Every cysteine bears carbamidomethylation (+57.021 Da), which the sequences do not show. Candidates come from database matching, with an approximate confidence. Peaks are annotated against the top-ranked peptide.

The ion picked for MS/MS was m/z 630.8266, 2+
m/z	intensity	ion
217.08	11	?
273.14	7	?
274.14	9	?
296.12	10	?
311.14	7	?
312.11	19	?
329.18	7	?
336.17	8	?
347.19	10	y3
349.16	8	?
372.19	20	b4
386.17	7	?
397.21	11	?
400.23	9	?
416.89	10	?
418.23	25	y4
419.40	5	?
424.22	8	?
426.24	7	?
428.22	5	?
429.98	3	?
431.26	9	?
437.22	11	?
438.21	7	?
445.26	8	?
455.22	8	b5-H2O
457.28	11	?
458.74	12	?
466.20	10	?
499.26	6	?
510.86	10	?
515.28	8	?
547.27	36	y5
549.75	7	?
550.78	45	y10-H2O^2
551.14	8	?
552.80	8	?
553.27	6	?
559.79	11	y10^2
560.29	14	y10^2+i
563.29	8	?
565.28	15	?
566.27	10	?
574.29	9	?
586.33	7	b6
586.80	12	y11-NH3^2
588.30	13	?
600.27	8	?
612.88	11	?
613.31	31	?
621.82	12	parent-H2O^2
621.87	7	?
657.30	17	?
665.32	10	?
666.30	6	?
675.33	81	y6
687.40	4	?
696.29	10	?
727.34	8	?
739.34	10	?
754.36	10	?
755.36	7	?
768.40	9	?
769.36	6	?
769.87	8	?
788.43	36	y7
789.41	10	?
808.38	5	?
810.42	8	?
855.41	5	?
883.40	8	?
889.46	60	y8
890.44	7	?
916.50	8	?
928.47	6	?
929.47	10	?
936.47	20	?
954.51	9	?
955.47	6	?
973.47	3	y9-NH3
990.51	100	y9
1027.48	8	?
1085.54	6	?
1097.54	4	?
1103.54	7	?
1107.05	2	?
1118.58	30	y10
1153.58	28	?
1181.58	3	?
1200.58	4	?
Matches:
#1 AAQTTLQEAQ(+0.98)AK - 0.98
Modifications: deamidation on Q10
Precursor error: +2.3 ppm
Matched intensity: 44%
Bonds covered: 8 of 11
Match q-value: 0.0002
From protein: Serine--tRNA ligase (serS, B8GX53)
Organism: Caulobacter vibrioides
Measured neutral mass: 1259.639 Da
Residues whose order the peaks leave open: Q10-K12

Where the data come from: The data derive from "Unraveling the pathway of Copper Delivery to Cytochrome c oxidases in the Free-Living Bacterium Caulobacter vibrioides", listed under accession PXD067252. Species: Caulobacter vibrioides NA1000. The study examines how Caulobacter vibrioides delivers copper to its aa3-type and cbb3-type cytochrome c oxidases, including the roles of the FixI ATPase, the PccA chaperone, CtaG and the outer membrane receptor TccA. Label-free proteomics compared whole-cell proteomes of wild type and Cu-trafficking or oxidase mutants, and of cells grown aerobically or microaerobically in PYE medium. Sample conditions: strain: NA1000; material: whole cells. Protein cleavage by trypsin. MS used: timsTOF Pro.